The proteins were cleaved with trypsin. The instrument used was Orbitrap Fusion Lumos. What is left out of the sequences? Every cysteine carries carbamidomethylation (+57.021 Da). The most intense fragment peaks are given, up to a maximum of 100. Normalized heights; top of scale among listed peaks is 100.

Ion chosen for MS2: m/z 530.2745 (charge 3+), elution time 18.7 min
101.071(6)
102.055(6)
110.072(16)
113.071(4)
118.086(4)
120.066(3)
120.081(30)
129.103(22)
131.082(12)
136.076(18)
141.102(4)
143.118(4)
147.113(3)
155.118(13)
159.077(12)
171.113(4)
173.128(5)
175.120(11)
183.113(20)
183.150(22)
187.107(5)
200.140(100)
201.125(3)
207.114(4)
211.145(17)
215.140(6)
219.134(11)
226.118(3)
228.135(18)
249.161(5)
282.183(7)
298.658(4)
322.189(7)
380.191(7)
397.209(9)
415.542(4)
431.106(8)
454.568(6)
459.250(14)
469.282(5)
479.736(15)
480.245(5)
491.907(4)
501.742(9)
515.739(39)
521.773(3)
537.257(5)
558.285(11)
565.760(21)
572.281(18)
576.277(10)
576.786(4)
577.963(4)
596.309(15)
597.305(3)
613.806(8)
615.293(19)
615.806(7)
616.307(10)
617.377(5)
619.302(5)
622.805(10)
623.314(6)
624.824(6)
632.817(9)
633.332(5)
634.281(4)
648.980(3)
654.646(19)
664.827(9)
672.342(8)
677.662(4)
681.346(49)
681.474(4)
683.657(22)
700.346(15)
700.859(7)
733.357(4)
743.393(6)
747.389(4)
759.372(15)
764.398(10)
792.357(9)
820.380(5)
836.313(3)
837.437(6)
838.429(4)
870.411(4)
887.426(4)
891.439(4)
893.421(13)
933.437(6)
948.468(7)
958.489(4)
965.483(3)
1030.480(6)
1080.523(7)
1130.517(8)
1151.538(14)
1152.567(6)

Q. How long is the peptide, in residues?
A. 15 residues long.

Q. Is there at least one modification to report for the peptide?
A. None.

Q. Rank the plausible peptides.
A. NLPLADQGSSHHITV
Match confidence: 99%

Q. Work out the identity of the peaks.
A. 118.086 (y1+); 219.134 (y2+); 469.282 (y4+); 965.483 (y9+); 1080.523 (y10+); 1151.538 (y11+); 576.277 (y11++); 632.817 (y12++); 681.346 (y13++); 454.568 (y13+++); 228.135 (b2+); 201.125 (y2-H2O+); 948.468 (y9-NH3+); 672.342 (y13-H2O++); 200.140 (a2+); 282.183 (internal PLA); 397.209 (internal PLAD); 101.071 (imm Q); 110.072 (imm H)